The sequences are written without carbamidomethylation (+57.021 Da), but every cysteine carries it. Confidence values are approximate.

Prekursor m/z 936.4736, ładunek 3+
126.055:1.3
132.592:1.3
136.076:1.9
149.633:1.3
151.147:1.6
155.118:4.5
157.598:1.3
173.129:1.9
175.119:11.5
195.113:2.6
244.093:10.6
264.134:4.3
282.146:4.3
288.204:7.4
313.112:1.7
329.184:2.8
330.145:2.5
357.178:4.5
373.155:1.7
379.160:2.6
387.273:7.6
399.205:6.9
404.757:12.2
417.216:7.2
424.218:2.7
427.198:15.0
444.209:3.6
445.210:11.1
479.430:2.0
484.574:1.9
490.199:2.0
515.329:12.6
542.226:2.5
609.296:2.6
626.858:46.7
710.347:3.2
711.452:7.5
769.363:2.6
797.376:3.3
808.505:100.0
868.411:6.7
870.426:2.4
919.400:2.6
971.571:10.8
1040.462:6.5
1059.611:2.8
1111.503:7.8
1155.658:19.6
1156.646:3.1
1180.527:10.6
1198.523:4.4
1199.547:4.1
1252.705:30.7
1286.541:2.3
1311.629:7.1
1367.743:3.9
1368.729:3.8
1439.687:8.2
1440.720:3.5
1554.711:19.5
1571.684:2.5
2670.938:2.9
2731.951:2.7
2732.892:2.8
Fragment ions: 175.119 (y1 +R), 288.204 (y2 +I), 387.273 (y3 +V), 515.329 (y4 +Q), 711.452 (y6 +PV), 808.505 (y7 +P), 404.757 (y7++), 971.571 (y8 +Y), 1155.658 (y10 +PS), 1252.705 (y11 +P), 626.858 (y11++), 1367.743 (y12 +D), 195.113 (int(PP)), 244.093 (int(QD)), 264.134 (int(PPS-H2O)), 282.146 (int(PPS)), 329.184 (int(SLQ)), 357.178 (int(LQD)), 444.209 (int(SLQD)), 445.210 (int(PPSY)), 136.076 (Imm-Y)
Interpretation: (+42.01)-LPGDGQTSAGDASLQDPPSYPPVQVIR, 0.90
Modifications: acetylation on the N-terminus | Theoretical neutral mass: 2806.3774 Da | Explained intensity: 64% | Backbone bonds with an ion: 10 of 26 | Species: Homo sapiens | Observed mass: 2806.399 Da

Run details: The biological material was derived from Homo sapiens. Proteins were subjected to digestion with trypsin. Fragmentation: HCD.